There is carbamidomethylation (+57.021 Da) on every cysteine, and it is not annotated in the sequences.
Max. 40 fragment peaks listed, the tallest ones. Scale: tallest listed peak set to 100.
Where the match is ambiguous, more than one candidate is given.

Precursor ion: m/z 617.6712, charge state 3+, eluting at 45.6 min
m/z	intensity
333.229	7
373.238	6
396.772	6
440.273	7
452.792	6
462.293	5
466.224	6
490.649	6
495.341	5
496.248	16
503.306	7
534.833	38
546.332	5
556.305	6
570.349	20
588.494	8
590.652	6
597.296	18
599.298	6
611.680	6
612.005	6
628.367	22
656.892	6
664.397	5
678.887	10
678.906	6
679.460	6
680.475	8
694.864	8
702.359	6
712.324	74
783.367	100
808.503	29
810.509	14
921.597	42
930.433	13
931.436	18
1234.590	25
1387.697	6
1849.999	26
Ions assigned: y4 (496.248), y5 +T (597.296), y6 +D (712.324), y7 +A (783.367), y8 +F (930.433), b4 (495.341), b6 +LA (679.460), b7 +E (808.503), b8 +L (921.597), b9^2 +F (534.833), b10^2 +A (570.349), b8-NH3^2 (452.792), p-H2O^3 (611.680), p-NH3^3 (612.005)
Possible peptides: {"KRPLLAELFADTSFSR": "90%"}
PTMs: none
Theoretical neutral mass: 1850.0050 Da
Error: -7.2 ppm
Share of listed intensity explained: 61%
Bonds covered: 8 of 15
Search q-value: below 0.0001
Protein match: DEAD-box ATP-dependent RNA helicase RhpA (CCNA_00878, A0A0H3C5T6)
Location: 232-247
Observed mass: 1849.992 Da
Residues the ladder does not order: K1-L4, L5-A6, S13-R16

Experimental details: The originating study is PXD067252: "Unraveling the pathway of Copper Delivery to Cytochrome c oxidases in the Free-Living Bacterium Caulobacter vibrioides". Species of origin: Caulobacter vibrioides NA1000. Proteolytic enzyme: trypsin. The mass spectrometer used for acquisition was timsTOF Pro.